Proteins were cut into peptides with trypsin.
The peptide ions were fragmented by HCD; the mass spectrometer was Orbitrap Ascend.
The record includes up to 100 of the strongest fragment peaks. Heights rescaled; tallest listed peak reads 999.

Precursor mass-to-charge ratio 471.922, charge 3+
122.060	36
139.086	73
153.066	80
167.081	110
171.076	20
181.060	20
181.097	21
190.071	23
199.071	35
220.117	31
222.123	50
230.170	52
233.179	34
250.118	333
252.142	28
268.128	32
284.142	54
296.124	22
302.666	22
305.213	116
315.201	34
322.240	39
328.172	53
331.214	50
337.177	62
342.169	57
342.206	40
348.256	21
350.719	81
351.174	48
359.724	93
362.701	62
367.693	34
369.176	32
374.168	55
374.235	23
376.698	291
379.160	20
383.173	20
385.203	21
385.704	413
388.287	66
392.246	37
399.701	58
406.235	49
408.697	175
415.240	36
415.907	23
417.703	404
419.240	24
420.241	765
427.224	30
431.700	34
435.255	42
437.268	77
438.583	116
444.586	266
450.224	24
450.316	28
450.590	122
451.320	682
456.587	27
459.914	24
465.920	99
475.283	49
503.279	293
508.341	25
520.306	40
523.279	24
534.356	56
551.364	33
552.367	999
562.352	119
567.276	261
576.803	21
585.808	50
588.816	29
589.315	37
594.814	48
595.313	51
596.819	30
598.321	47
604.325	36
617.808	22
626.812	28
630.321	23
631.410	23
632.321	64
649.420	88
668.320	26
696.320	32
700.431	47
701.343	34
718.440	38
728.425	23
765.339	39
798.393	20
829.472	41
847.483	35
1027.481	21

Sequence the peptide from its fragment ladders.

The precursor ion (m/z 471.922, charge 3+) has a neutral mass of 1412.744 Da.

y-ion ladder, read starting at the C-terminus, from H2O plus a proton (19.018):
y1 451.320: +432.302 = K(+304.21)
y2 552.367: +101.047 = T
y3 649.420: +97.053 = P
y4 718.440: +69.020 = S(-18.01)
y5 847.483: +129.043 = E
Remainder from the last y ion to MH+: 566.27 = maybe D + M(+15.99), or M + M, after taking off the terminal +304.21; order not shown

b ladder, read from the N-terminal end, beginning with a proton (1.007):
b1 420.241: +419.234 = D with the terminal +304.21
b2 567.276: +147.035 = M(+15.99)
b3 696.320: +129.044 = E
b4 765.339: +69.019 = S(-18.01)
Final b -> MH+ less water: 630.40 = unidentified residues

So the match is (+304.21)-DM(+15.99)ES(-18.01)PTK(+304.21), and its mass works out to 1412.747 Da.

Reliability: 0.90
Labelled peaks: y2 at 552.367 | b1 at 420.241 | y1 at 451.320 | int(S(-18.01)PT-H2O) at 250.118 | b2-CH4SO at 503.279 | b2 at 567.276 | parent-CH4SO³⁺ at 450.590 | intact tag at 305.213 | parent-H2O³⁺ at 465.920 | y4²⁺ at 359.724 | y3 at 649.420 | y4-H2O²⁺ at 350.719 | b3-CH4SO at 632.321 | y2-H2O at 534.356 | y4-H2O at 700.431 | y5-H2O at 829.472 | b4 at 765.339 | y4 at 718.440 | a1 at 392.246 | y5-H2O²⁺ at 415.240 | y5 at 847.483 | b4-CH4SO at 701.343 | b3 at 696.320 | int(S(-18.01)PT) at 268.128 | a3 at 668.320 | y3-H2O at 631.410 | int(ES(-18.01)P) at 296.124 | b5-CH4SO at 798.393